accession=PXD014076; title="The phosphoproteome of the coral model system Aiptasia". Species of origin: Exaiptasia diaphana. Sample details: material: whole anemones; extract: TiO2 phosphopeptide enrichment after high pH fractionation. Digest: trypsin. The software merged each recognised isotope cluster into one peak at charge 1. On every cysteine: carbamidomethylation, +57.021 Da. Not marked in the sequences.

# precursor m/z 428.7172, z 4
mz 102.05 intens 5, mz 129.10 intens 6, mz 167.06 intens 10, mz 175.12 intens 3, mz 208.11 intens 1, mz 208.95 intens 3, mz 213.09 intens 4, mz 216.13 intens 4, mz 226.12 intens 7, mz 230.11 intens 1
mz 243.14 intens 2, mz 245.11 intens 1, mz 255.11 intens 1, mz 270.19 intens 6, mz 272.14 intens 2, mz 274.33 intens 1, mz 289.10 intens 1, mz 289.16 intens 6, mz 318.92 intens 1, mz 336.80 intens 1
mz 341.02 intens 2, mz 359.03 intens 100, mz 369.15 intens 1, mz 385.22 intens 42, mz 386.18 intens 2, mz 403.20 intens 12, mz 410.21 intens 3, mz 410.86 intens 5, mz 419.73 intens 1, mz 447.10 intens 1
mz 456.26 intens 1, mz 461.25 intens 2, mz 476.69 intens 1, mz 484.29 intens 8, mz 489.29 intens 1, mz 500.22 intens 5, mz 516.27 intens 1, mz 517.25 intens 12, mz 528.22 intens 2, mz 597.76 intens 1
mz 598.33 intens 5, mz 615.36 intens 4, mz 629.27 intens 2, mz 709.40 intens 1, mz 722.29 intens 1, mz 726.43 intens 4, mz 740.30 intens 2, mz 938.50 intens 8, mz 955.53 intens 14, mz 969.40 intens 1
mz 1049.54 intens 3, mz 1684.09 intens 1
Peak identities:
y1 +R	175.12
y2 +N	289.16
y3 +N	403.20
y4 +N	517.25
b2 +RL	270.19
b3 +D	385.22
b4 +V	484.29
b5 +N	598.33
b6 +K	726.43
b8 +PD	938.50
y2-NH3	272.14
y3-NH3	386.18
y4-NH3	500.22
y5-NH3	629.27
y8-NH3	969.40
b6-NH3	709.40
b8-NH3²⁺	461.25
b9-NH3	1049.54
Imm-E	102.05
Best candidate: RLDVNKPDQENNNR 99%
Mods: none
Chemical formula: C68H114N26O26
Bond coverage: 10 of 13
Protein match: F5/8 type C domain-containing protein (A0A913WQB2)
Protein's organism: Exaiptasia diaphana
Order not shown by the fragments: R1-L2, P7-D8, Q9-E10